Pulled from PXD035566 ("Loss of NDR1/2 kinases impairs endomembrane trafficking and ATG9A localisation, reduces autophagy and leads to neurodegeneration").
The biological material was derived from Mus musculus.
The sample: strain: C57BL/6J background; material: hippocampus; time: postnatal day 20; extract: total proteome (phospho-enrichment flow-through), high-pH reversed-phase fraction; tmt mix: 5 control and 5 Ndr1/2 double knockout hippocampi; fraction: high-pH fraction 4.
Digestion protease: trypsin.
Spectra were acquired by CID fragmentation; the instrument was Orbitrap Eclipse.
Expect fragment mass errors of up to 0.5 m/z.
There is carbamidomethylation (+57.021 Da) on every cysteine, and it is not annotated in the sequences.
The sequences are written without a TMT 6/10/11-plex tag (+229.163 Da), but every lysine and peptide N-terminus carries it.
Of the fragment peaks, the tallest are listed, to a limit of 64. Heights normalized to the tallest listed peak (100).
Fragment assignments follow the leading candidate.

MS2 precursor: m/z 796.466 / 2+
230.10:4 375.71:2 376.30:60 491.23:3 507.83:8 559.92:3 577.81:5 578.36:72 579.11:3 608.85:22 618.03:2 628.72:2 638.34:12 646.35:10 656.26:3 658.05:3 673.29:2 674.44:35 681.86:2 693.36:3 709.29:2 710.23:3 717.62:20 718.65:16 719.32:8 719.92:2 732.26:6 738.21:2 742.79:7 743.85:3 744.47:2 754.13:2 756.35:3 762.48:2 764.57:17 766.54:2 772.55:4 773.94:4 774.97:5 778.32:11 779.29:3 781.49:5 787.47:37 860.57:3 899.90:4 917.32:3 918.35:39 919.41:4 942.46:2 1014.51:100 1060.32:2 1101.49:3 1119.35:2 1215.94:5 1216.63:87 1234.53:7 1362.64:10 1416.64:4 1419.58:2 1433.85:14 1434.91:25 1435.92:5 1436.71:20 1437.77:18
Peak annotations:
mz,ion
376.30,y1 +K
491.23,y2 +D
578.36,y3 +S
693.36,y4 +D
918.35,y6 +PQ
638.34,y7^2+ +K
674.44,b2 +SK
1014.51,b5 +PQD
507.83,b5^2+
1101.49,b6 +S
1216.63,b7 +D
608.85,b7^2+
646.35,a2
787.47,precursor-H2O^2+
919.41,y6 isotope
Candidates: {"SKPQDSDK": "99%"}
Molecular formula: C60[13C]12H121N14[15N]3O22; Monoisotopic mass: 1590.9186 Da; Backbone bonds with an ion: 6 of 7; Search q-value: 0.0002; Source protein: Guided entry of tail-anchored proteins factor CAMLG (Camlg, P49070); Protein's organism: Mus musculus; Neutral mass: 1590.917 Da